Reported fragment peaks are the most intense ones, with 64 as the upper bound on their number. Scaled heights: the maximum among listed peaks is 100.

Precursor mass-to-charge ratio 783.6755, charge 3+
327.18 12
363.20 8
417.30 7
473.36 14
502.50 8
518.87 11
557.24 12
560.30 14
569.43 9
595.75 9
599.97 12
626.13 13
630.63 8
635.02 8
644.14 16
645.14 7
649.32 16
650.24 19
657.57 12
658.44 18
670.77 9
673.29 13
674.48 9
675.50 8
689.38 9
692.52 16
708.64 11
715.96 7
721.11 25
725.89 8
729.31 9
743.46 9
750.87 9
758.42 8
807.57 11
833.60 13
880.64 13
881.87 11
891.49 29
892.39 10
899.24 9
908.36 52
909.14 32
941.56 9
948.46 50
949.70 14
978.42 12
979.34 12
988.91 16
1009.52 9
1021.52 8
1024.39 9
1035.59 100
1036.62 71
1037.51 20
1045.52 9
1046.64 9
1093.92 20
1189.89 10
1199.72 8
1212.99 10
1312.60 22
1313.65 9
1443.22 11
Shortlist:
* GSDDC(cam)GGFLKNYSGW(diox)ISYYK, 0.90
Calculated monoisotopic mass: 2348.0056 Da | Explained intensity: 45% | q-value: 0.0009 | Residues the ladder does not order: G1-D3, D4-C5, G6-K10, N11-Y12, Y18-K20
Interpreted peaks:
327.18 12 ?
363.20 8 ?
417.30 7 ?
473.36 14 y3
502.50 8 ?
518.87 11 ?
557.24 12 ?
560.30 14 y4
569.43 9 ?
595.75 9 ?
599.97 12 y9++ or y15-H2O+++
626.13 13 ?
630.63 8 ?
635.02 8 ?
644.14 16 ?
645.14 7 ?
649.32 16 ?
650.24 19 ?
657.57 12 ?
658.44 18 ?
670.77 9 ?
673.29 13 y5
674.48 9 ?
675.50 8 ?
689.38 9 ?
692.52 16 b13-H2O++
708.64 11 ?
715.96 7 ?
721.11 25 y11++ or b14-H2O++
725.89 8 ?
729.31 9 ?
743.46 9 ?
750.87 9 ?
758.42 8 ?
807.57 11 ?
833.60 13 ?
880.64 13 ?
881.87 11 ?
891.49 29 y6
892.39 10 y6 M+1
899.24 9 ?
908.36 52 y15++
909.14 32 ?
941.56 9 ?
948.46 50 y7
949.70 14 ?
978.42 12 ?
979.34 12 ?
988.91 16 ?
1009.52 9 ?
1021.52 8 ?
1024.39 9 ?
1035.59 100 y8
1036.62 71 y8 M+1
1037.51 20 ?
1045.52 9 y17++
1046.64 9 ?
1093.92 20 ?
1189.89 10 ?
1199.72 8 ?
1212.99 10 ?
1312.60 22 y10
1313.65 9 y10 M+1
1443.22 11 ?

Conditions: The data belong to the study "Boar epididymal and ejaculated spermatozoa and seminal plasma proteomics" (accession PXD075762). Taxon: Sus scrofa domesticus. Sample details: strain: Pietrain; material: ejaculated spermatozoa; health: mature fertile; fraction: gel band 16; extract: SDS extraction, SDS-PAGE in-gel tryptic digest. Protein cleavage by trypsin. For these measurements the instrument was LTQ Orbitrap Velos and fragmentation was done by CID. Low-resolution MS/MS; allow 0.5 m/z on fragment masses.